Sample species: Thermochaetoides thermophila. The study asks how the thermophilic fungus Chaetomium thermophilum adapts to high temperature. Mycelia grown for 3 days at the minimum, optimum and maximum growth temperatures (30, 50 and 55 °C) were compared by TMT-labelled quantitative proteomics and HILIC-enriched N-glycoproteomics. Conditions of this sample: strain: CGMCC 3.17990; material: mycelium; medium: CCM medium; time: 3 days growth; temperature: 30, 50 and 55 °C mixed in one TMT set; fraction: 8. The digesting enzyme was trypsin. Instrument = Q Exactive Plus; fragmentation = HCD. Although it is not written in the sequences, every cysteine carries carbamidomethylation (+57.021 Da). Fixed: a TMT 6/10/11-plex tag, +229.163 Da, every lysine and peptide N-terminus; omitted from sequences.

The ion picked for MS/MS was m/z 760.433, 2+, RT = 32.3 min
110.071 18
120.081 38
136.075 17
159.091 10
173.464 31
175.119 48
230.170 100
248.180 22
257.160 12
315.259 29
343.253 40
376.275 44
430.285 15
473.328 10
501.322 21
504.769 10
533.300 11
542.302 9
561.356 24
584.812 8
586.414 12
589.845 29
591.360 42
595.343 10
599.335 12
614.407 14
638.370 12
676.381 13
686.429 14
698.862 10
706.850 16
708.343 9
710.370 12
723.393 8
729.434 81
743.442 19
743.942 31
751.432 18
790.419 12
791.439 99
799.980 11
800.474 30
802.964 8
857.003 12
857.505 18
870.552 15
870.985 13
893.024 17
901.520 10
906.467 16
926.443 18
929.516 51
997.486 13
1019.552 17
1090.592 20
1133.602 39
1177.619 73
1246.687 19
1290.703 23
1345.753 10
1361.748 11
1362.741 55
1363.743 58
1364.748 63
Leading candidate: LSALDAEFGLVR (0.99)
Mods: only the fixed ones
Calculated monoisotopic mass: 1518.8609 Da
Matched intensity: 54%
Bonds covered: 10 of 11
Protein: SET domain-containing protein (CTHT_0052690, G0SDR2)
Organism: Chaetomium thermophilum
Neutral mass: 1518.851 Da
Fragment assignments:
120.081  imm(F)
175.119  y1
230.170  intact tag
257.160  y2-17
315.259  a1
343.253  b1
430.285  b2
473.328  a3
501.322  b3
586.414  a4
591.360  y5
614.407  b4
729.434  b5
751.432  p-18^2
791.439  y7
800.474  b6
901.520  a7
906.467  y8
929.516  b7
1019.552  y9
1090.592  y10
1133.602  b9
1177.619  y11
1246.687  b10
1345.753  b11